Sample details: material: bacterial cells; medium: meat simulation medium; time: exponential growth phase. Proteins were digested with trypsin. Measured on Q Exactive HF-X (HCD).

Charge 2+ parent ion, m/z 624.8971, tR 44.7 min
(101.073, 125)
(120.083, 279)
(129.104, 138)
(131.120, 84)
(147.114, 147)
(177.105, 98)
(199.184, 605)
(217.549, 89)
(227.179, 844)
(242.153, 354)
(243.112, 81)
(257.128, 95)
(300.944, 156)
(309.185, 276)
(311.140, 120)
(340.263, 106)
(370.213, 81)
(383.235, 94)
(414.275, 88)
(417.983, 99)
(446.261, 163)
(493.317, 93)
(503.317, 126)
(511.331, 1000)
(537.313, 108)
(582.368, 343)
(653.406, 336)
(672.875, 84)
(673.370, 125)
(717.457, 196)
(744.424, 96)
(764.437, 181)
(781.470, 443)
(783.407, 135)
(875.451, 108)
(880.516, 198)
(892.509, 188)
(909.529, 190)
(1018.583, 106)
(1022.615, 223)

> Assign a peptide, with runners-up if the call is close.
ILLQQAAPPGIK
Chance of being right: 99%

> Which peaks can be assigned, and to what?
- y1, 147.114
- y4, 414.275
- y5, 511.331
- y6, 582.368
- y7, 653.406
- y8, 781.470
- y9, 909.529
- y10, 1022.615
- b2, 227.179
- b3, 340.263
- y1-H2O, 129.104
- y8-NH3, 764.437
- y9-NH3, 892.509
- a2, 199.184
- int LQ, 242.153
- int QQ, 257.128
- int LQQ, 370.213
- immonium Q, 101.073

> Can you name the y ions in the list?
y1, y4, y5, y6, y7, y8, y9 and y10.

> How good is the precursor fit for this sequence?
Since the calculated m/z is 624.8874, the error works out to +15.6 ppm.

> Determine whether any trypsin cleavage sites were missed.
No missed cleavages.

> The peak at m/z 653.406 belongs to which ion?
m/z 653.406 corresponds to y7, i.e. the last 7 residues (AAPPGIK), charge 1+.